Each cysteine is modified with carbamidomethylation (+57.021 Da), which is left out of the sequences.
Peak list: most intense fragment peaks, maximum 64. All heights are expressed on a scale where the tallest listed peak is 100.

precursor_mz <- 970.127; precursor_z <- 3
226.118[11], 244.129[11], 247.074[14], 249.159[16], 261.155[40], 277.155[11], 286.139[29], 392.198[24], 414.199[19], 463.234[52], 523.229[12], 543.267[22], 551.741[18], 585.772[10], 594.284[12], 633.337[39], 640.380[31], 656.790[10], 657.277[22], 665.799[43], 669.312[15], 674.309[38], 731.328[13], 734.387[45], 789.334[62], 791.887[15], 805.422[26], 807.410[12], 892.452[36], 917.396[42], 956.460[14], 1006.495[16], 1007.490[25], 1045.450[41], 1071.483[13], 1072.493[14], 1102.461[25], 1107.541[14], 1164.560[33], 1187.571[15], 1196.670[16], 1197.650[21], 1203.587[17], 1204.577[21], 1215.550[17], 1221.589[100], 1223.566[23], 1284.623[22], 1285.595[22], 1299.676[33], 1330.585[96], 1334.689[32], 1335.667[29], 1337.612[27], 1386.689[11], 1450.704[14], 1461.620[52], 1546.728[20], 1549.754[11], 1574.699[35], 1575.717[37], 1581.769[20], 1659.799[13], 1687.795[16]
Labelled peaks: y2-NH3 = 244.129; internal MD = 247.074; y2 = 261.155; internal GLD = 286.139; y3 = 392.198; internal QGLD = 414.199; y4 = 463.234; b8^2 = 523.229; b4 = 543.267; b9^2 = 551.741; y6 = 633.337; b11-H2O^2 = 656.790; b5-NH3 = 657.277; b11^2 = 665.799; b5 = 674.309; y7 = 734.387; b6 = 789.334; y8 = 805.422; y9 = 892.452; b7 = 917.396; y10 = 1006.495; b8 = 1045.450; b9 = 1102.461; y11 = 1107.541; y12 = 1164.560; y13-H2O = 1203.587; y13-NH3 = 1204.577; b10 = 1215.550; y13 = 1221.589; b23^2 = 1223.566; b11 = 1330.585; y14 = 1334.689; b12 = 1461.620; b13 = 1574.699; a14 = 1659.799; b14 = 1687.795
Assignment: AREWMDQQGLDMLLGGTNSATGLAMNK
Reliability: 99%
Not ruled out: none
Theoretical neutral mass: 2907.3677 Da
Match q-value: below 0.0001
Protein: ABC-type transporter, periplasmic component (Rmet_3518, Q1LHI6)
Position in protein: 89-115
Residues whose order the peaks leave open: A1-W4, G22-L23, N26-K27
Probably co-isolated: ALIDWHAAEGTDGIVIVGTTGESPTVNVDEHCELIR (4+, m/z 969.48): b7 = 807.410; y7 = 956.460; b9 = 1007.490; y8 = 1071.483; b13 = 1337.612; b14 = 1450.704; b15 = 1549.754; y13 = 1581.769

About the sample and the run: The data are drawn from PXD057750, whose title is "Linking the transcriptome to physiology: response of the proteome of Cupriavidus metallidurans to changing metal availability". The sample is from Cupriavidus metallidurans CH34. Proteins were cut into peptides with trypsin. Acquired on Orbitrap Exploris 480 with HCD.